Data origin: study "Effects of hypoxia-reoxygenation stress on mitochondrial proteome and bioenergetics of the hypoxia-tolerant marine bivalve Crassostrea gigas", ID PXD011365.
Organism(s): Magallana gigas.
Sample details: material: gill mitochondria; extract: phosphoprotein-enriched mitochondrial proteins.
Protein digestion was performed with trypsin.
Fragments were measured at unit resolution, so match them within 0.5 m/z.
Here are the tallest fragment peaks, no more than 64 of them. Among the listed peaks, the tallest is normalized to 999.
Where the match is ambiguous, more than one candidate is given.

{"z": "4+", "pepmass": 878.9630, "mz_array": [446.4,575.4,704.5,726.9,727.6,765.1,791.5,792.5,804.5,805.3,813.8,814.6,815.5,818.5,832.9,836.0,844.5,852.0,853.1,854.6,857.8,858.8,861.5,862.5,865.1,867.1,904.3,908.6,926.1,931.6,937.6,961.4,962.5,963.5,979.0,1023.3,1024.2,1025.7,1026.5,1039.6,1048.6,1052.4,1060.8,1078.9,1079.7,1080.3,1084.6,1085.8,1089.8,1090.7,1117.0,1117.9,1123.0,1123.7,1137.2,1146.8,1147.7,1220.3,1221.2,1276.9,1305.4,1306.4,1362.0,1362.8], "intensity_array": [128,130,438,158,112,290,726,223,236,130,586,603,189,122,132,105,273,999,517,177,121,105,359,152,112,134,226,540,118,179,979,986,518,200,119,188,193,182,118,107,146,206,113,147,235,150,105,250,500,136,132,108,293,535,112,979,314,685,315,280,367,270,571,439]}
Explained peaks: 446.4 y4+; 575.4 y5+; 704.5 y6+; 791.5 y7+; 961.4 y9+; 1123.7 b10+; 1025.7 b18++; 1089.8 b19++; 1146.8 b20++; 1220.3 b21++; 1276.9 b22++; 1305.4 b23++; 1362.0 b24++; 908.6 b24+++; 937.6 b25+++; 1052.4 b28+++; 904.3 y8+ or b16++; 792.5 y7+ isotope; 962.5 y9+ isotope
ID: DIGEHSEELLLLSEIEELKNFLGISEESVLK (0.90)
PTMs: none; Formula: C156H254N36O55; Bonds covered: 12 of 30; Order not shown by the fragments: D1-L10, L11-L18, V29-K31